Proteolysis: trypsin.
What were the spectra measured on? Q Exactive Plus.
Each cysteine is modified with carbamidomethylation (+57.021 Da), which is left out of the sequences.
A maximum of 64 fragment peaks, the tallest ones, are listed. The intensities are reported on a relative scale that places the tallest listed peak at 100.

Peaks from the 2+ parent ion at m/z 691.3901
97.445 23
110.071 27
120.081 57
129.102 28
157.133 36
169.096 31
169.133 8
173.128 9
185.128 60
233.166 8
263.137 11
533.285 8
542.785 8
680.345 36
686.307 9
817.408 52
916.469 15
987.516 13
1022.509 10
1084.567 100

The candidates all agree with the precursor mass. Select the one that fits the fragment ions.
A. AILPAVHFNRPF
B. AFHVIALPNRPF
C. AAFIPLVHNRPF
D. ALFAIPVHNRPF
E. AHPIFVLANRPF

Option A, AILPAVHFNRPF.

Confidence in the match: high, 99%
What each peak is: 1084.567: y9 | 185.128: b2 | 120.081: F immonium | 817.408: y6 | 157.133: a2 | 680.345: y5 | 169.096: int PA | 110.071: H immonium | 916.469: y7 | 987.516: y8 | 263.137: y2 | 542.785: y9^2 | 533.285: y4